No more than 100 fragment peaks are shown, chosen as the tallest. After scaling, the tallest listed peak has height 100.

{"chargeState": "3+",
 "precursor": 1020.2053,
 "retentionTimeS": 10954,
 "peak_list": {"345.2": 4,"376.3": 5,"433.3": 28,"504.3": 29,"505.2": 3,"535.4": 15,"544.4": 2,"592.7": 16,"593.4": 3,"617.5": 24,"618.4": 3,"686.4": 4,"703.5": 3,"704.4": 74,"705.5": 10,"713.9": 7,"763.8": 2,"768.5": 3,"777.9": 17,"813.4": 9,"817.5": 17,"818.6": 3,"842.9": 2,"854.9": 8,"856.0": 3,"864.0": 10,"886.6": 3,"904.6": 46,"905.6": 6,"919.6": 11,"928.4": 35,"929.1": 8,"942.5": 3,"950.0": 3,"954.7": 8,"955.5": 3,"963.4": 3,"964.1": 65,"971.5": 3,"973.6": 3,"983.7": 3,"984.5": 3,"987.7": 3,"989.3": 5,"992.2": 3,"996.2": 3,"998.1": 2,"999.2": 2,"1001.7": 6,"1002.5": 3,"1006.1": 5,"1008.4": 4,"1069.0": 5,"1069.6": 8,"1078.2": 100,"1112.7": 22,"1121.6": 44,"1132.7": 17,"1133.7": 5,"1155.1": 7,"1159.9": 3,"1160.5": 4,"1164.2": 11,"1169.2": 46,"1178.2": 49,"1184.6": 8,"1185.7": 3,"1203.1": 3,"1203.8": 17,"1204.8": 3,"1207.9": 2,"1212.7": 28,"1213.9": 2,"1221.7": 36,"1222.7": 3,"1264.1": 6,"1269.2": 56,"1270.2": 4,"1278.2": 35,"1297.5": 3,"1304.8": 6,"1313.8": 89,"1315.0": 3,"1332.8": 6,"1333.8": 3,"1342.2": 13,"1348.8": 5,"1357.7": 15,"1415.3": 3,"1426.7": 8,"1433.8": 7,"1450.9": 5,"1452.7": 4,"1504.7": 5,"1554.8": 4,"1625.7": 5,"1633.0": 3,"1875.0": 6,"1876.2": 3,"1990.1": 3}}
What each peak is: b1 at 345.2, y1 at 376.3, y2 at 433.3, y3 at 504.3, y3 isotope at 505.2, b8^2 at 535.4, b9^2 at 592.7, y4 at 617.5, y4 isotope at 618.4, y5-18 at 686.4, y5 at 704.4, y5 isotope at 705.5, b11^2 at 713.9, b5 at 768.5, b12^2 at 777.9, b13^2 at 813.4, y6 at 817.5, y6 isotope at 818.6, b14-18^2 at 854.9, b14^2 at 864.0, y7-18 at 886.6, y7 at 904.6, y7 isotope at 905.6, b15-18^2 at 919.6, b15^2 at 928.4, b7 at 954.7, b7 isotope at 955.5, b16^2 at 964.1, b8 at 1069.6, b18^2 at 1078.2, b19-18^2 at 1112.7, b19^2 at 1121.6, y9 at 1132.7, y9 isotope at 1133.7, b20-18^2 at 1169.2, b20^2 at 1178.2, b9 at 1184.6, y10 at 1203.8, y10 isotope at 1204.8, b21-18^2 at 1212.7, b21^2 at 1221.7, b22-18^2 at 1269.2, b22^2 at 1278.2, b10 at 1297.5, b23^2 at 1313.8, y11 at 1332.8, y11 isotope at 1333.8, b24^2 at 1342.2, y24^2 at 1357.7, b11 at 1426.7, y12 at 1433.8, b12 at 1554.8, b13 at 1625.7, y14 at 1633.0, y16 at 1875.0, y16 isotope at 1876.2, y17 at 1990.1
Sequence: [TMT6plex]-DRPVAGEDDLEQATEALDSISLAGK[TMT6plex] (confidence 99%)
PTMs: a TMT 6/10/11-plex tag on the N-terminus and a TMT 6/10/11-plex tag on K25
Theoretical neutral mass: 3057.5872 Da
Mass error: +2.3 ppm
Cleavages seen: 19 of 24
From protein: WD repeat-containing protein 81 (WDR81, Q562E7)
Organism: Homo sapiens
Neutral mass: 3057.594 Da
Residues whose order the peaks leave open: R2-A5, G6-E7, L17-D18

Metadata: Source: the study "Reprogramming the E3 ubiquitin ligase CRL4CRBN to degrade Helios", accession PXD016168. The origin of the sample is Homo sapiens. Sample details: run type: fraction series; strain: Jurkat; material: cells; health: T-cell acute lymphoblastic leukemia cell line; time: 4 hours; tmt channels: vehicle (DMSO) x3, ALV1 1 µM, ALV2 1 µM; fraction: 3. Digestion: trypsin. Acquisition details: instrument Orbitrap Fusion Lumos, fragmentation CID. Expect fragment mass errors of up to 0.5 m/z.